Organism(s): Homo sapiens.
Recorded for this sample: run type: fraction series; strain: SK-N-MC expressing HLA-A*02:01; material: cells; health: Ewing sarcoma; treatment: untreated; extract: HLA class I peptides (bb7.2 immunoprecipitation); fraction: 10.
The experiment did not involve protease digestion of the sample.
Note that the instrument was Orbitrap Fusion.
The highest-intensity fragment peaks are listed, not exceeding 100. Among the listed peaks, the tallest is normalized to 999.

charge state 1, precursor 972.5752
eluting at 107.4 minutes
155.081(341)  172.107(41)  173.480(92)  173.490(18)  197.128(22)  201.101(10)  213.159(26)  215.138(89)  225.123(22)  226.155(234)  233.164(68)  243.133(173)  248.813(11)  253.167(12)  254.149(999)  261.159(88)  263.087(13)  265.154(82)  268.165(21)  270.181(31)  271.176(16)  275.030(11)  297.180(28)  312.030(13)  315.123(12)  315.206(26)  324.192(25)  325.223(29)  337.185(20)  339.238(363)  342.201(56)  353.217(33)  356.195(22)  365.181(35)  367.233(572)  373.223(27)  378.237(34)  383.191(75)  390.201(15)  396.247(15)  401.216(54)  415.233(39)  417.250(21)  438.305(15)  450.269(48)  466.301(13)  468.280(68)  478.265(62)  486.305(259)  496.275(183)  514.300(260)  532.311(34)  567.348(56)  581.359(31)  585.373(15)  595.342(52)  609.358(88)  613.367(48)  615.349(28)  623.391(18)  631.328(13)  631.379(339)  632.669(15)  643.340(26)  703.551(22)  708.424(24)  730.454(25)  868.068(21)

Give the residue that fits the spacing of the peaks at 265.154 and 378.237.
Measured gap 113.083 versus residue mass 113.084: a match to leucine or isoleucine (L/I).

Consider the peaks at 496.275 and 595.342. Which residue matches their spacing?
Spacing 99.067 -> valine (V), residue mass 99.068.

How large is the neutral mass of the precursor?
Subtract 1.00728 from the m/z and multiply the result by 1: 971.568 Da.

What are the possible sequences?
ELVPGVLFV
Certainty: 0.99

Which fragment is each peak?
a2 (215.138), b2 (243.133), y2 (265.154), b3 (342.201), y3 (378.237), a5 (468.280), b5-18 (478.265), b5 (496.275), a6 (567.348), b6 (595.342), y6 (631.379), b7 (708.424), y7 (730.454)

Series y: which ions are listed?
y2, y3, y6 and y7.

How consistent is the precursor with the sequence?
Since the calculated m/z is 972.5764, the error works out to -1.3 ppm.

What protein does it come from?
RuvB-like 1 (RUVBL1, Q9Y265), residues 293 to 301.